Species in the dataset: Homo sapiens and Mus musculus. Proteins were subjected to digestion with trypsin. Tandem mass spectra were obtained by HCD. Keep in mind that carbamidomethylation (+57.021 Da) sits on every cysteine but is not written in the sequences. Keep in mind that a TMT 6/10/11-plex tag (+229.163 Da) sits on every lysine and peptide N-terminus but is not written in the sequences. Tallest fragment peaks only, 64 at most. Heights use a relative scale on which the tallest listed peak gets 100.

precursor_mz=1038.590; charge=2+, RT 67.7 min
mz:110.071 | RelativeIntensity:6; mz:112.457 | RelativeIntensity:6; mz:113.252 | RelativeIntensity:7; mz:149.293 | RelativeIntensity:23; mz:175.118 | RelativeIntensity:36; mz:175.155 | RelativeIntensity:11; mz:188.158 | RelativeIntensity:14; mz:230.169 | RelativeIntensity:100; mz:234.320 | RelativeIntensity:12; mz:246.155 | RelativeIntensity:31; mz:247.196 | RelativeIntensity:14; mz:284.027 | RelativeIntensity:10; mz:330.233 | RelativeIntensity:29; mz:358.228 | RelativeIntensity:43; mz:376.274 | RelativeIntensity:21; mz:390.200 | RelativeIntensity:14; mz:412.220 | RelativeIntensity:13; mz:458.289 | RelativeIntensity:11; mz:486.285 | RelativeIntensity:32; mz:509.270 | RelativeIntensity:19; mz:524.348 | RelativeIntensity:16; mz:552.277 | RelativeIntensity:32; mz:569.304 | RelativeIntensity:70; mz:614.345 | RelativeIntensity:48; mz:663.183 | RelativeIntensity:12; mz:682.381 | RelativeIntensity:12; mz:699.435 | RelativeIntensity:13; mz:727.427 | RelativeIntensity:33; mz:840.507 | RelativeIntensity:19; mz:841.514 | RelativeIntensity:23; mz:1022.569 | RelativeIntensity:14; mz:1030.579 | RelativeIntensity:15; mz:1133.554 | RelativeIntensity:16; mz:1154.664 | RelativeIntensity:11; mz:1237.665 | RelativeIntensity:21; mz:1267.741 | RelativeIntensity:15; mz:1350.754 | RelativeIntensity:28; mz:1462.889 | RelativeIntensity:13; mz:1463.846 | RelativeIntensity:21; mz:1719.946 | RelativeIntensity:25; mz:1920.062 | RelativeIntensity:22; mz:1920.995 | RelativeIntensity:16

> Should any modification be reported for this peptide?
No, there is none to report.

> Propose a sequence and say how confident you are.
QQQLLAQNLQLPPEAR (confidence 99%)

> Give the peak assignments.
230.169  cleaved tag
569.304  y5
614.345  b3
358.228  b1
175.118  y1
727.427  b4
552.277  y5-NH3
486.285  b2
246.155  y2
330.233  a1
840.507  b5
1022.569  b7-NH3
699.435  a4
682.381  y6
458.289  a2

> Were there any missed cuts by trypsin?
None were missed.

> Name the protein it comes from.
Unconventional myosin-Va (MYO5A, Q9Y4I1, Homo sapiens), residues 1381 to 1396; the same sequence is also encoded elsewhere (other genes: 1).

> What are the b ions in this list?
b1, b2, b3, b4 and b5.

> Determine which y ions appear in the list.
y1, y2, y5 and y6.